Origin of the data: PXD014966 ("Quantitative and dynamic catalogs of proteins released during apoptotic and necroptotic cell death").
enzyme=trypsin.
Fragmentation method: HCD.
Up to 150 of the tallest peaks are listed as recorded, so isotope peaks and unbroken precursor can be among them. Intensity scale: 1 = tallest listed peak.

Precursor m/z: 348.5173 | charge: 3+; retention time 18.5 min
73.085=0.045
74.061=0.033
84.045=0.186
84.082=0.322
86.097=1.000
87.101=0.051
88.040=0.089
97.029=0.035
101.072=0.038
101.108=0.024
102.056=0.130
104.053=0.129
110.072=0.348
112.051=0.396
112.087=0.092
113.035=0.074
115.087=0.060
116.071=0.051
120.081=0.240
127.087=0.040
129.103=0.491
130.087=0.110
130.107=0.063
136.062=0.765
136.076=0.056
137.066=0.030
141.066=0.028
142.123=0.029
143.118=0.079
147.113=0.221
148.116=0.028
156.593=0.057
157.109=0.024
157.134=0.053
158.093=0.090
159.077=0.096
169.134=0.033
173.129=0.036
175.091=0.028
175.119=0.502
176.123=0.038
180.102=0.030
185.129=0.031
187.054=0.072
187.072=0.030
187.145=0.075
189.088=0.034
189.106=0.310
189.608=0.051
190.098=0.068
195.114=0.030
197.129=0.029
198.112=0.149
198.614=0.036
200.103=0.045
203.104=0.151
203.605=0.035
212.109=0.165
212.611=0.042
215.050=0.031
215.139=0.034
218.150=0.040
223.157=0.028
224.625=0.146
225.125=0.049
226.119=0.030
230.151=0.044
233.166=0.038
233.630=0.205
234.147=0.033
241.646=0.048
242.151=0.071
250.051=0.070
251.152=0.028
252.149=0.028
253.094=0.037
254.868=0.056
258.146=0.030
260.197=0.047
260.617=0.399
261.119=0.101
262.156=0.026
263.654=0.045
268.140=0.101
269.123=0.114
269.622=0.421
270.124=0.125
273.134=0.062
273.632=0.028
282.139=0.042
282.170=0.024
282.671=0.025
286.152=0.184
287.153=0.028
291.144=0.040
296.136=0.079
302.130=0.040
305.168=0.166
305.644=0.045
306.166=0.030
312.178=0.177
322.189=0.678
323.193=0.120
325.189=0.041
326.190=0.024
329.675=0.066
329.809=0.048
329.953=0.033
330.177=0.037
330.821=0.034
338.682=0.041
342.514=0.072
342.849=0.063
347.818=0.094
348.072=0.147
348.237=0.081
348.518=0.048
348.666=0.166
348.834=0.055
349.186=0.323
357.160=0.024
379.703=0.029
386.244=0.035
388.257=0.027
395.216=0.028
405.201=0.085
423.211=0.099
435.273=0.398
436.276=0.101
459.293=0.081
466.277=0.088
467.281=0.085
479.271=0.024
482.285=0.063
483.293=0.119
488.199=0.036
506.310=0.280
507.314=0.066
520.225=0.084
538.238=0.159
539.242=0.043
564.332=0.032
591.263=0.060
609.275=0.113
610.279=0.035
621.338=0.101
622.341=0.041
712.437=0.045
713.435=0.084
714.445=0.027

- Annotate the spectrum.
  y1 +R	175.119
y2 +F	322.189
y3 +I	435.273
y4 +A	506.310
y5 +D	621.338
y6++ +H	379.703
b2 +ER	286.152
b3 +H	423.211
b3++	212.109
b4 +D	538.238
b4++	269.622
b5 +A	609.275
y1-H2O	157.109
y1-NH3	158.093
b2-H2O	268.140
b2-NH3	269.123
b3-H2O	405.201
b3-H2O++	203.104
b4-H2O	520.225
b4-H2O++	260.617
b5-H2O	591.263
b5-H2O++	296.136
a1	102.056
a3	395.216
prec-H2O+++	342.514
prec+++	348.518
int AI-CO	157.134
int DA-CO	159.077
int AI	185.129
int DA	187.072
int HD	253.094
imm. E-H2O	84.045
imm. L/I	86.097
imm. D	88.040
imm. H	110.072
imm. R-NH3	112.087
imm. F	120.081
imm. L/I isotope	87.101
y1 isotope	176.123
b3-H2O++ isotope	203.605
b3++ isotope	212.611
b4-H2O++ isotope	261.119
b4++ isotope	270.124
b2 isotope	287.153
y2 isotope	323.193
prec-H2O+++ isotope	342.849
y3 isotope	436.276
y4 isotope	507.314
b4 isotope	539.242
b5 isotope	610.279
y5 isotope	622.341

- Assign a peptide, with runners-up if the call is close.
  ERHDAIFR
Match confidence: firm, 99%